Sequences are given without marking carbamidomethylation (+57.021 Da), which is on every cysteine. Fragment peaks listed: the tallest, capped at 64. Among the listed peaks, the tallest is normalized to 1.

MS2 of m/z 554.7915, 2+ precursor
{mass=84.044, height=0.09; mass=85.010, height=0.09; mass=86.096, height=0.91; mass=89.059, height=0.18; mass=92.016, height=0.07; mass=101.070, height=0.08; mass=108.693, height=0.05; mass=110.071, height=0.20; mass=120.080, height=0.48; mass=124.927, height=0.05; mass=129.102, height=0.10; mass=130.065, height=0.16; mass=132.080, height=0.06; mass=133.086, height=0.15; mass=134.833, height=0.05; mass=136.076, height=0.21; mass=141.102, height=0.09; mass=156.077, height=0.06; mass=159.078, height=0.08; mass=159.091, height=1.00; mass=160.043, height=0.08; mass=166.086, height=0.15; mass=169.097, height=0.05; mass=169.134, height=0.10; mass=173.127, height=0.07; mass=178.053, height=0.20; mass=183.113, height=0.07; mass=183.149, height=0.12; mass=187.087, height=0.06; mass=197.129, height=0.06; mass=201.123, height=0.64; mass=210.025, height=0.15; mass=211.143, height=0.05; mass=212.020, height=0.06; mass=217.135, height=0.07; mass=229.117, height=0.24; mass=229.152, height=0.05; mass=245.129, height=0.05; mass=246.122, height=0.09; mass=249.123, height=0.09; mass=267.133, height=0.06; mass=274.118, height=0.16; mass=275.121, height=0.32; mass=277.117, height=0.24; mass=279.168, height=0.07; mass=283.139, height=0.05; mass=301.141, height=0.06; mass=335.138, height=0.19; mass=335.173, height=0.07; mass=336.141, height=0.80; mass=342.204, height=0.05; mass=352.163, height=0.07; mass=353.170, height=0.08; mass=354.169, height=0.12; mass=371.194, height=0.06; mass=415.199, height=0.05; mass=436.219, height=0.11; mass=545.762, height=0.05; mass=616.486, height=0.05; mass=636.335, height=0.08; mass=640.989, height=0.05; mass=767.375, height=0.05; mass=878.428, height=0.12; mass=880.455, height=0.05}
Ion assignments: 86.096 = Imm-L/I, 129.102 = y1-H2O, 201.123 = a2, 229.117 = b2, 335.173 = y3, 342.204 = b3, 436.219 = y4, 636.335 = y6, 767.375 = y7, 880.455 = y8
Top hit: DILMSITMGK
Reliability: firm
PTMs: none
Formula: C47H85N11O15S2
Calculated mass: 1107.5668 Da
Precursor error: +1.5 ppm
Matched intensity: 24%
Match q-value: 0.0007
Protein match: EF-hand domain-containing family member C2 (Efhc2, Q9D485)
Organism: Mus musculus

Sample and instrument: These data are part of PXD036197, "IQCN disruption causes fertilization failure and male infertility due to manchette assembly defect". The sample was obtained from Mus musculus. The study examines how loss of the IQ-motif protein IQCN causes sperm head defects and fertilization failure. Calmodulin was immunoprecipitated from testes of wild-type and Iqcn knockout mice (two per group) and co-precipitated proteins were quantified label-free by LC-MS to find calmodulin-binding proteins altered by IQCN loss. Sample conditions: strain: C57BL/6J; material: testis; time: 8 weeks of age; extract: calmodulin immunoprecipitation eluate. For digestion, trypsin was used. The spectra were recorded on Q Exactive HF. Fragment m/z values are singly charged equivalents where a charge could be assigned, and as recorded otherwise.